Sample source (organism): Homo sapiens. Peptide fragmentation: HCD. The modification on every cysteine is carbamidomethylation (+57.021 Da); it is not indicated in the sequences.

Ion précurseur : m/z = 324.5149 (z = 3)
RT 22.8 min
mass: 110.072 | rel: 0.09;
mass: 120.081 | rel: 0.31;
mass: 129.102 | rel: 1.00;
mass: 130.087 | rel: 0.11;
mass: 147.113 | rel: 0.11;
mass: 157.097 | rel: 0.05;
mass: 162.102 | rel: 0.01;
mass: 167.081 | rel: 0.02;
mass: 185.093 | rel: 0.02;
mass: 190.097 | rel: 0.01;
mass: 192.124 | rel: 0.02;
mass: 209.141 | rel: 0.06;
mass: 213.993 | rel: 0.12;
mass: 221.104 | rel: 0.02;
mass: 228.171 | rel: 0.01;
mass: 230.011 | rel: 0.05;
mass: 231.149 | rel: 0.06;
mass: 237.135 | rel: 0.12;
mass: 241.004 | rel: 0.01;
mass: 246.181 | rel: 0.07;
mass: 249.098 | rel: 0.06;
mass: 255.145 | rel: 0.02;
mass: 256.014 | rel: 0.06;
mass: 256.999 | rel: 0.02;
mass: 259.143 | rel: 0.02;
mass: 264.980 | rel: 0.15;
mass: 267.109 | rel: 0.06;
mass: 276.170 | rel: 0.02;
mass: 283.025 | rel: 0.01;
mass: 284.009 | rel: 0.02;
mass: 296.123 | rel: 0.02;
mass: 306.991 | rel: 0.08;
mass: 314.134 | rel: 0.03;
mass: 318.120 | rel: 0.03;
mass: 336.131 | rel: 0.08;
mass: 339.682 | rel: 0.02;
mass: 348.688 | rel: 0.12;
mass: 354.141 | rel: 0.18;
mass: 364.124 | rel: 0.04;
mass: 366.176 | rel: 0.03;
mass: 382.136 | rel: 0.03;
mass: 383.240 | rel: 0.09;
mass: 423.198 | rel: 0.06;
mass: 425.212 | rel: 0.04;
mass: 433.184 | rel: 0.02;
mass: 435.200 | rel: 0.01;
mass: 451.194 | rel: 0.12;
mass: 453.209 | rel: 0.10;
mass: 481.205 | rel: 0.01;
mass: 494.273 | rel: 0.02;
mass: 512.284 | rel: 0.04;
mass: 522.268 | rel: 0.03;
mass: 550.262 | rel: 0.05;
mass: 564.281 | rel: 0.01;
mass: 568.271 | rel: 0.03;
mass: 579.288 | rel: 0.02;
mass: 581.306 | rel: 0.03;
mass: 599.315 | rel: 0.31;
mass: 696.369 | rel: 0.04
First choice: FKPSEHVK (near certain)
Calculated monoisotopic mass: 970.5236 Da; Error: -0.8 ppm; Bond coverage: 6 of 7; Source protein: Interleukin-4 receptor subunit alpha (IL4R, P24394); Residues: 115-122; Species: Homo sapiens; Residues whose order the peaks leave open: F1-K2
Annotated peaks:
| m/z | ion |
|---|---|
| 129.102 | y1-H2O |
| 599.315 | y5 |
| 120.081 | immonium F |
| 354.141 | internal-SEH |
| 348.688 | y6++ |
| 451.194 | internal-PSEH |
| 147.113 | y1 |
| 130.087 | y1-NH3 |
| 453.209 | internal-SEHV |
| 110.072 | immonium H |
| 383.240 | y3 |
| 336.131 | internal-SEH-H2O |
| 246.181 | y2 |
| 550.262 | internal-PSEHV |
| 696.369 | y6 |
| 512.284 | y4 |
| 314.134 | internal-PSE |
| 366.176 | internal-EHV |
| 581.306 | y5-H2O |
| 339.682 | y6-H2O++ |
| 296.123 | internal-PSE-H2O |
| 494.273 | y4-H2O |
| 259.143 | b2-NH3 |
| 276.170 | b2 |
| 192.124 | y3++ |
| 228.171 | y2-H2O |